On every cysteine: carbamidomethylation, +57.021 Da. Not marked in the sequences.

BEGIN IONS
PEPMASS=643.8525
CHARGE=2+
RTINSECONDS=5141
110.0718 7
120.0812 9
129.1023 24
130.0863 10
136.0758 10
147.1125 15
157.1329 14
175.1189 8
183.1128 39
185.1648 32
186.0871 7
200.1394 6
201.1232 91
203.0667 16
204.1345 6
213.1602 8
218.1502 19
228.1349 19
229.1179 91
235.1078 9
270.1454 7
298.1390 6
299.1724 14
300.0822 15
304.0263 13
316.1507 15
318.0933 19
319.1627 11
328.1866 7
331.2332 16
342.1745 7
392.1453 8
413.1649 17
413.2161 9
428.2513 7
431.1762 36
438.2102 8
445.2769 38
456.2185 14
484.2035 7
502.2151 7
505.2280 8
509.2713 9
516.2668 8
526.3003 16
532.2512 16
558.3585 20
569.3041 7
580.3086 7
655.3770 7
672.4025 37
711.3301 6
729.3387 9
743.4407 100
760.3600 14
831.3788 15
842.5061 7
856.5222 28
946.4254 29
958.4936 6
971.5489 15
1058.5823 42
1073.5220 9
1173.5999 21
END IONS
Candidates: {"LDSDIANLNLAK": "secure, 99%"}
Modifications: none
Molecular formula: C55H95N15O20
Calculated monoisotopic mass: 1285.6878 Da
Bond coverage: 11 of 11
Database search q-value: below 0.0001
Precursor neutral mass: 1285.690 Da
Order not shown by the fragments: none
Annotation: y1-H2O (129.1023) | y1-NH3 (130.0863) | y1 (147.1125) | int AN (186.0871) | y2-H2O (200.1394) | a2 (201.1232) | int DS (203.0667) | y2 (218.1502) | int NL (228.1349) | b2 (229.1179) | b3-H2O (298.1390) | int IAN (299.1724) | int DSD-H2O (300.0822) | b3 (316.1507) | int DSD (318.0933) | y3 (331.2332) | int NLN (342.1745) | b4-H2O (413.1649) | int ANLN (413.2161) | y4-NH3 (428.2513) | b4 (431.1762) | y4 (445.2769) | y5 (558.3585) | y6-NH3 (655.3770) | y6 (672.4025) | b7-H2O (711.3301) | b7 (729.3387) | y7 (743.4407) | y8 (856.5222) | y9 (971.5489) | y10 (1058.5823) | y11 (1173.5999)

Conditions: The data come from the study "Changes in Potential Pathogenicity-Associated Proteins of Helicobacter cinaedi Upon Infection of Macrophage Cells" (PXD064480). Taxon: Helicobacter cinaedi CCUG 18818 = ATCC BAA-847. The protease here was trypsin. Analysis was carried out on Q Exactive HF.